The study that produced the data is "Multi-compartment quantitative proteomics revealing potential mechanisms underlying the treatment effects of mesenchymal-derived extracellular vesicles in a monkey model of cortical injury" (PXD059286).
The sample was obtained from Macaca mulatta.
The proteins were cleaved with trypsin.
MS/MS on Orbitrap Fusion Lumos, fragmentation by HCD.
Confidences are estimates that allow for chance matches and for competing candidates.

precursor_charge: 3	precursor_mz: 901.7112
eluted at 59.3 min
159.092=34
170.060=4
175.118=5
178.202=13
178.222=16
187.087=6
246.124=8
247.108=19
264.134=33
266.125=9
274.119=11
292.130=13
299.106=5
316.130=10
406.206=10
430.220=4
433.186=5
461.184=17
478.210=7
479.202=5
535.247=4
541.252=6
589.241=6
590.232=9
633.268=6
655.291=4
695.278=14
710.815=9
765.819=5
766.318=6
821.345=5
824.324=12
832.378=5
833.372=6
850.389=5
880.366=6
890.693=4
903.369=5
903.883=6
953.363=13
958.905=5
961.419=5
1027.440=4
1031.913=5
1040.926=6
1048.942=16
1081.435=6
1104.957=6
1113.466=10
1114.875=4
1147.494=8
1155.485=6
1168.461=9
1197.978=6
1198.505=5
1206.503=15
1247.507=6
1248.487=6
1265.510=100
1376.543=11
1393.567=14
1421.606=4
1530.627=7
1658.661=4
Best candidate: QYWEYQFQHQPSQEEC(cam)EGSSR
Confidence: 0.99
Chemical formula: C116H159N33O41S; Calculated mass: 2702.1092 Da; Precursor mass error: +1.0 ppm; Measured neutral mass: 2702.112 Da
Identified fragments: 175.118 [y1], 406.206 [y4], 535.247 [y5], 695.278 [y6], 824.324 [y7], 953.363 [y8], 1081.435 [y9], 1168.461 [y10], 1265.510 [y11], 1393.567 [y12], 1530.627 [y13], 765.819 [y13^2], 1048.942 [y17^2], 1113.466 [y18^2], 1206.503 [y19^2], 292.130 [b2], 478.210 [b3], 1247.507 [y11-H2O], 1248.487 [y11-NH3], 1376.543 [y12-NH3], 958.905 [y16-NH3^2], 1104.957 [y18-NH3^2], 1197.978 [y19-NH3^2], 274.119 [b2-H2O], 461.184 [b3-NH3], 589.241 [b4-H2O], 590.232 [b4-NH3], 880.366 [b6-H2O], 1027.440 [b7-H2O], 1155.485 [b8-H2O], 1421.606 [b10-NH3], 710.815 [b10-H2O^2], 264.134 [a2], 266.125 [internal QH], 316.130 [internal WE], 541.252 [internal QFQH], 159.092 [W immonium], 766.318 [y13^2+i]